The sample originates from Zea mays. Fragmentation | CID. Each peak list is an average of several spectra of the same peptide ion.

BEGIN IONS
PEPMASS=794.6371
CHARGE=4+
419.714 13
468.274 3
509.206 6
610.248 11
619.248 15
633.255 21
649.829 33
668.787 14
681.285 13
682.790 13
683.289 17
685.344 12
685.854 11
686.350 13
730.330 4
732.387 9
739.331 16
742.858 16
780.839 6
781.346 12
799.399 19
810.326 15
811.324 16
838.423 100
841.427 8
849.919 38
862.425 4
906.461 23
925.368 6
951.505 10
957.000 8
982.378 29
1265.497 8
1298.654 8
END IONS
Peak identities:
| m/z | ion |
|---|---|
| 838.423 | y7 |
| 849.919 | y15^2 |
| 649.829 | y11^2 |
| 982.378 | b10 |
| 906.461 | y16^2 |
| 633.255 | b12^2 |
| 799.399 | y14^2 |
| 683.289 | b13^2 isotope |
| 739.331 | b14^2 |
| 742.858 | y13^2 |
| 810.326 | b8 |
| 681.285 | b7 |
| 686.350 | y12^2 2nd isotope |
| 419.714 | y7^2 |
| 682.790 | b13^2 |
| 781.346 | b15-17^2 |
| 685.344 | y12^2 |
| 610.248 | b6 |
| 685.854 | y12^2 isotope |
| 951.505 | y8 |
| 1265.497 | b12 |
| 1298.654 | y11 |
| 509.206 | b5 |
| 780.839 | b15-18^2 |
| 730.330 | b14-18^2 |
Sequences that fit:
  GHENATAEN(+0.98)GPWVITLDAPSYIPVMQHAR	0.99
Formula: C140H211N39O44S
Bond coverage: 14 of 28